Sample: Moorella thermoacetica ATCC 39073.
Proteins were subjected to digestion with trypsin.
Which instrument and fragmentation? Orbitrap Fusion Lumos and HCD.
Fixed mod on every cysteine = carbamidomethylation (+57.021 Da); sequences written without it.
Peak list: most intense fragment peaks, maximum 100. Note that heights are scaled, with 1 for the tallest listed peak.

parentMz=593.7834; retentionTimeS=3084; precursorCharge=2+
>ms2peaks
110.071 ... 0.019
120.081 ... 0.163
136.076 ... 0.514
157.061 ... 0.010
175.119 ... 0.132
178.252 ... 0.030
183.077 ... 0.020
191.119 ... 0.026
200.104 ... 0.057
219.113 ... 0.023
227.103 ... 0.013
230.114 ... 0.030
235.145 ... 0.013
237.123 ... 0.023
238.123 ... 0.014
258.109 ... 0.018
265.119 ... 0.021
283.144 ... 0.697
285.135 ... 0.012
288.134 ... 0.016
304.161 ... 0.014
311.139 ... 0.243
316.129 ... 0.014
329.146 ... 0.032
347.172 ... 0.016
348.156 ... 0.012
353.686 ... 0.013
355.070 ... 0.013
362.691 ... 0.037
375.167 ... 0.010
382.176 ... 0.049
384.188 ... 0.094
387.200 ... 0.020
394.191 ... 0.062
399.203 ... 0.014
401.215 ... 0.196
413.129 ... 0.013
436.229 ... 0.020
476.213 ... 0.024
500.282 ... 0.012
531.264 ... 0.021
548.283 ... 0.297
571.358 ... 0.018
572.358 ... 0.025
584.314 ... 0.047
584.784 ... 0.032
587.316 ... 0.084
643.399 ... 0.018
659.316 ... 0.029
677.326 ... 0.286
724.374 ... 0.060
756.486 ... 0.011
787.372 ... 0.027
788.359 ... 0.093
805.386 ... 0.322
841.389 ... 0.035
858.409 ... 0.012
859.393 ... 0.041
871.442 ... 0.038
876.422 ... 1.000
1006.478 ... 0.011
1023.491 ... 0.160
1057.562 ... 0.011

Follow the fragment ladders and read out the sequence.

Precursor m/z = 593.7834, charge = 2+, neutral mass = 1185.552 Da.

From the C-terminus, the y series, with water plus one proton (19.018) as its origin:
y1 175.119: +156.101 = R
y2 304.161: +129.042 = E
y3 401.215: +97.054 = P
y4 548.283: +147.068 = F
y5 677.326: +129.043 = E
y6 805.386: +128.060 = Q
y7 876.422: +71.036 = A
y8 1023.491: +147.069 = F
From the final y ion to the full peptide (MH+): 163.07 = Y

b ladder, starting at 1.007 for a proton, read from the N-terminus:
b2 311.139: +310.132 = a gap that could be F + Y
b3 382.176: +71.037 = A

The matching sequence is YFAQEFPER, which has a calculated mass of 1185.545 Da.

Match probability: 99%
Annotated peaks:
mz,ion
120.081,immonium F
136.076,immonium Y
175.119,y_1
191.119,internal FA-CO
200.104,internal AQ
219.113,internal FA
227.103,internal PE
230.114,internal QE-CO
258.109,internal QE
283.144,a_2
304.161,y_2
311.139,b_2
329.146,internal AQE
347.172,internal FAQ
382.176,b_3
384.188,y_3-NH3
394.191,y_6-H2O²⁺
401.215,y_3
476.213,internal FAQE
548.283,y_4
659.316,y_5-H2O
677.326,y_5
787.372,y_6-H2O
788.359,y_6-NH3
805.386,y_6
858.409,y_7-H2O
859.393,y_7-NH3
876.422,y_7
1023.491,y_8